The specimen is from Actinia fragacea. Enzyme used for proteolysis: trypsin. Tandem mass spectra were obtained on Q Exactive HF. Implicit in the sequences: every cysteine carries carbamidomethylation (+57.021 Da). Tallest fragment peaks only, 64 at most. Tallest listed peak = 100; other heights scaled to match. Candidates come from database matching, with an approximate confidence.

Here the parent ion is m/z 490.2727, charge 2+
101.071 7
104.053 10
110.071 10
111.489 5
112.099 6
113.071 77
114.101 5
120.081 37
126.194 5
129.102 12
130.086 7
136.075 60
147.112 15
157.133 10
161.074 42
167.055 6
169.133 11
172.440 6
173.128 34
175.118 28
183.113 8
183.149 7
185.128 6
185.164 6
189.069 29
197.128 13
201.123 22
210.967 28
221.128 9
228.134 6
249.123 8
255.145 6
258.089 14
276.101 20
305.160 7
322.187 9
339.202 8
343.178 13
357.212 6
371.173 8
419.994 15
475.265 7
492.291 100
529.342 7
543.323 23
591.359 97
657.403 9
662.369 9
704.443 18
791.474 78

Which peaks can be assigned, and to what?
- 175.118: y1
- 322.187: y2
- 492.291: y4
- 591.359: y5
- 704.443: y6
- 791.474: y7
- 189.069: b2
- 276.101: b3
- 305.160: y2-NH3
- 475.265: y4-NH3
- 258.089: b3-H2O
- 371.173: b4-H2O
- 161.074: a2
- 173.128: internal SL-CO
- 183.113: internal SL-H2O
- 201.123: internal SL
- 357.212: internal SLVG
- 104.053: Imm-M
- 120.081: Imm-F

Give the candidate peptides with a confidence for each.
GMSLVGLFR (almost certain)

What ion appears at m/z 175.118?
It is y1 at m/z 175.118: the last residue (R), charge 1+.

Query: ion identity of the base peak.
That peak, m/z 492.291, is y4: the last 4 residues (GLFR), charge 1+.

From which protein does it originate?
Uncharacterized protein LOC116303762 (LOC116303762, A0A6P8ISL7, Actinia tenebrosa), residues 607 to 615.

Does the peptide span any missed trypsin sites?
None.